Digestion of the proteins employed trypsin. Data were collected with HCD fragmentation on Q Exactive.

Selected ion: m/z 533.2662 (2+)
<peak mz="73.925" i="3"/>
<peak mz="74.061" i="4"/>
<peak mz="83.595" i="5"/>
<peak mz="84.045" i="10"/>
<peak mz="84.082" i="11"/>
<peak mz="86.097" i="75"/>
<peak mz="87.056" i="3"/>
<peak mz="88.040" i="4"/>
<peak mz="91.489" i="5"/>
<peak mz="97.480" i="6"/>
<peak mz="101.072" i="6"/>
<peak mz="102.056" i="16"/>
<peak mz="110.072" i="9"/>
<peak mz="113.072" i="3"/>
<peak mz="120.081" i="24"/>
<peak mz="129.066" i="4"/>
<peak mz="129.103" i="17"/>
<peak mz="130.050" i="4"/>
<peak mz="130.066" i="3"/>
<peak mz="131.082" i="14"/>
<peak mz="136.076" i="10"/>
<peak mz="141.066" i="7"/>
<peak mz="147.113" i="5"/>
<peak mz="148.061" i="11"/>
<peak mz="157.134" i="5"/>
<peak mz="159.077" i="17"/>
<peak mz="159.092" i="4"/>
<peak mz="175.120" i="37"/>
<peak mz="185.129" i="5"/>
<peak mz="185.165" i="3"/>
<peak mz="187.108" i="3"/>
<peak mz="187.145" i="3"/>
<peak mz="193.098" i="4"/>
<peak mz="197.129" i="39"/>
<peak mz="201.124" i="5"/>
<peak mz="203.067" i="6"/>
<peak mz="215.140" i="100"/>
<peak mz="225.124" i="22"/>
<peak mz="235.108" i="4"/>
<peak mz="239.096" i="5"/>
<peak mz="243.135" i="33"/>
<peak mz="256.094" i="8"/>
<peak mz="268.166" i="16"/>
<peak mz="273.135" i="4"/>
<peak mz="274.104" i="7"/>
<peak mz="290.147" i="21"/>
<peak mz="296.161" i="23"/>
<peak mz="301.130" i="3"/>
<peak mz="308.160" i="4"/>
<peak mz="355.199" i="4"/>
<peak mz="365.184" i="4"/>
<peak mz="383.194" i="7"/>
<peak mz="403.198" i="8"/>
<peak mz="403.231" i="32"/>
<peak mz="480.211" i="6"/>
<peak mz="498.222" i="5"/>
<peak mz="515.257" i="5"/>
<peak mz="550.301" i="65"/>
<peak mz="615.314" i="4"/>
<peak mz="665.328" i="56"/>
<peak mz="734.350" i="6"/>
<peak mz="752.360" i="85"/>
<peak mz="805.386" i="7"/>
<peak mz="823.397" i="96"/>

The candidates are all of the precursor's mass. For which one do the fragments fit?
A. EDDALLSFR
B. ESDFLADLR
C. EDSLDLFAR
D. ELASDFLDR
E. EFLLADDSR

The answer is D. The b and y ions that match come to 1 for A, 2 for B, 1 for C, 8 for D and 1 for E.

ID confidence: 0.99
Annotation:
- 175.120: y1
- 290.147: y2
- 403.231: y3
- 550.301: y4
- 665.328: y5
- 752.360: y6
- 823.397: y7
- 243.135: b2
- 734.350: y6-H2O
- 805.386: y7-H2O
- 403.198: y7-H2O++
- 225.124: b2-H2O
- 296.161: b3-H2O
- 383.194: b4-H2O
- 498.222: b5-H2O
- 102.056: a1
- 215.140: a2
- 131.082: AS-CO internal
- 141.066: AS-H2O internal
- 157.134: LA-CO internal
- 159.077: AS internal
- 185.129: LA internal
- 203.067: SD internal
- 256.094: ASD-H2O internal
- 274.104: ASD internal
- 84.045: immonium E-H2O
- 86.097: immonium L/I
- 88.040: immonium D
- 120.081: immonium F